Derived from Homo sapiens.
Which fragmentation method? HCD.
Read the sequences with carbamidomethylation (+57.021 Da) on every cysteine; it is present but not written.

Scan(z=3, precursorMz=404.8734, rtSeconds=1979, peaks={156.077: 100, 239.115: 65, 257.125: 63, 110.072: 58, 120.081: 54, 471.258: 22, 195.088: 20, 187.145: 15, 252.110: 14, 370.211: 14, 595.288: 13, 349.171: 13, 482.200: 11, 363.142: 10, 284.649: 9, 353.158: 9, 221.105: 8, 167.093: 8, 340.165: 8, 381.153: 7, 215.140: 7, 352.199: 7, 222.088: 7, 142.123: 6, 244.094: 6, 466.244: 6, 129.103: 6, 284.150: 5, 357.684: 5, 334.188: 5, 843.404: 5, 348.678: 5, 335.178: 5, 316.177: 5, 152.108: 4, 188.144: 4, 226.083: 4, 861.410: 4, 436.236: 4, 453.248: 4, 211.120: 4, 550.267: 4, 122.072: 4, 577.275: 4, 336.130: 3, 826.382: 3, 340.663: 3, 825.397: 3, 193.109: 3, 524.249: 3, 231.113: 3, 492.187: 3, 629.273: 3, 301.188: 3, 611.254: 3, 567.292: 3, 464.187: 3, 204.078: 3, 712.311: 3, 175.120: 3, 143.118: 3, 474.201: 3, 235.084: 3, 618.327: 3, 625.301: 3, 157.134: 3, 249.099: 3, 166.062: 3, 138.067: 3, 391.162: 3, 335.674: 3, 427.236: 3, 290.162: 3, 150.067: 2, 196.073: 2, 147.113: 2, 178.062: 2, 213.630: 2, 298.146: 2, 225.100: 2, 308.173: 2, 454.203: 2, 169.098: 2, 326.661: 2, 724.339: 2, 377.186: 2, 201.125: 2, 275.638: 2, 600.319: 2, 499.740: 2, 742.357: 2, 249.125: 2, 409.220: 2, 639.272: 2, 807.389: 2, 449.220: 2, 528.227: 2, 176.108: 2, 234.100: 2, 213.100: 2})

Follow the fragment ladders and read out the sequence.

The precursor's neutral mass is 1211.598 Da, given m/z 404.8734 and charge 3+.

Reading the y ions from the C-terminus, with water plus a proton (19.018) as the start:
y1 156.077: +137.059 = H
y2 257.125: +101.048 = T
y3 370.211: +113.086 = L/I
y4 471.258: +101.047 = T
y5 618.327: +147.069 = F
y7 861.410: +243.083 = a gap consistent with D + Q, or E + N, or G + W
Last y ion to whole peptide (MH+): 351.20 = a stretch that the mass alone does not identify

b ladder, read from the N-terminal end, beginning with a proton (1.007):
b2 215.140: +214.133 = a gap consistent with L/I + T
b3 352.199: +137.059 = H
b4 466.244: +114.045 = N
b5 595.288: +129.044 = E
b6 742.357: +147.069 = F
b7 843.404: +101.047 = T
Spacing between the final b ion and MH+ minus water: 351.19 = a stretch that the mass alone does not identify

Together the steps give [214.133 Da]HNEFTLTH, with each open stretch written as its mass. L stands for leucine or isoleucine, which have the same mass.

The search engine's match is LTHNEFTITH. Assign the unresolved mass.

The gap of 214.133 is LT, calculated 214.132.
The peptide's calculated mass is 1211.593 Da.

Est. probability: 99%
Fragment ions: 156.077 -> y1, 239.115 -> y2-H2O, 257.125 -> y2, 110.072 -> imm. H, 120.081 -> imm. F, 471.258 -> y4, 187.145 -> a2, 252.110 -> internal HN, 370.211 -> y3, 595.288 -> b5, 482.200 -> internal THNE, 363.142 -> internal HNE-H2O, 353.158 -> internal THN, 381.153 -> internal HNE, 215.140 -> b2, 352.199 -> b3, 244.094 -> internal NE, 466.244 -> b4, 334.188 -> b3-H2O, 843.404 -> b7, 226.083 -> internal NE-H2O, 861.410 -> y7, 453.248 -> y4-H2O, 550.267 -> y9++, 577.275 -> b5-H2O, 826.382 -> b7-NH3, 825.397 -> b7-H2O, 231.113 -> internal FT-H2O, 567.292 -> a5, 618.327 -> y5, 138.067 -> y1-H2O, 391.162 -> internal NEF, 298.146 -> b5++, 724.339 -> b6-H2O, 600.319 -> y5-H2O, 499.740 -> y8++, 742.357 -> b6, 249.125 -> internal FT, 449.220 -> b4-NH3